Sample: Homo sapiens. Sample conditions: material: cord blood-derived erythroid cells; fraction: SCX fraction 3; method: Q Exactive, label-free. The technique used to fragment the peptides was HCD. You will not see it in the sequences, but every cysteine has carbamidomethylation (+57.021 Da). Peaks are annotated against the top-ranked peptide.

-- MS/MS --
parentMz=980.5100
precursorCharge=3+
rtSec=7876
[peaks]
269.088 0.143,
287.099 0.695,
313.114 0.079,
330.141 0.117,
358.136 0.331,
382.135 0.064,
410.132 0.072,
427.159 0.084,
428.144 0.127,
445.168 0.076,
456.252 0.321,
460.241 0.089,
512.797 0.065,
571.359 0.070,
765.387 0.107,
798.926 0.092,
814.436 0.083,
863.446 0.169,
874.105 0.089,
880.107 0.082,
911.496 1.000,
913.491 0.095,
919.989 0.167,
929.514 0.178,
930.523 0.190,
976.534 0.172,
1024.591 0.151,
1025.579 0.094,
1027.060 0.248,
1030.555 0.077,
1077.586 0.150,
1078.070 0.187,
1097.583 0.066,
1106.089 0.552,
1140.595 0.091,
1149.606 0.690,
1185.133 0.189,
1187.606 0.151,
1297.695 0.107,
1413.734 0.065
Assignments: internal DGN (287.099); internal GNAS (330.141); internal DGNA (358.136); y8++ (456.252); y4 (460.241); y9++ (512.797); y14++ (798.926); y7 (814.436); y15++ (863.446); y8 (911.496); y16++ (919.989); y17++ (976.534); y18++ (1027.060); y19++ (1077.586); y20-NH3++ (1097.583); y20++ (1106.089); y21-H2O++ (1140.595); y21++ (1149.606); y22++ (1185.133); y11 (1297.695)
Best hit: RKDGNASGTTLLEALDCILPPTRPTDK (very strong)
Mods: only the fixed ones; Chemical formula: C124H211N37O43S; Mass error: -3.4 ppm; Intensity explained: 71%